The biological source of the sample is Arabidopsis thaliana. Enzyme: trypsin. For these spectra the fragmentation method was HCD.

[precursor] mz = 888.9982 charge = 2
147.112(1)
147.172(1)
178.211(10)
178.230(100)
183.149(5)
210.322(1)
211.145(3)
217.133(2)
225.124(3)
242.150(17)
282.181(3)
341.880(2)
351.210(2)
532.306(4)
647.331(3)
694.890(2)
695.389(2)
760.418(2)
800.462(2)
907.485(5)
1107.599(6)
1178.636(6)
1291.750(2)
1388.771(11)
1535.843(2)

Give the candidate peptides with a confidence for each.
{"LQFPIASIFLDEQKK": "almost certain"}

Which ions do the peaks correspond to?
147.112 (y1); 225.124 (b2-NH3); 242.150 (b2); 282.181 (internal PIA); 532.306 (y4); 647.331 (y5); 694.890 (y12^2+); 695.389 (y12^2+ isotope); 760.418 (y6); 907.485 (y7); 1107.599 (y9); 1178.636 (y10); 1388.771 (y12); 1535.843 (y13)

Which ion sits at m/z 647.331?
The identity of the m/z 647.331 peak is y5: the last 5 residues (DEQKK), charge 1+.

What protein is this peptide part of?
Subtilisin-like protease SBT4.1 (SBT4.1, F4IG09), residues 442 to 456 (shared; other genes: 4).

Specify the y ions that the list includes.
y1, y4, y5, y6, y7, y9, y10, y12 and y13.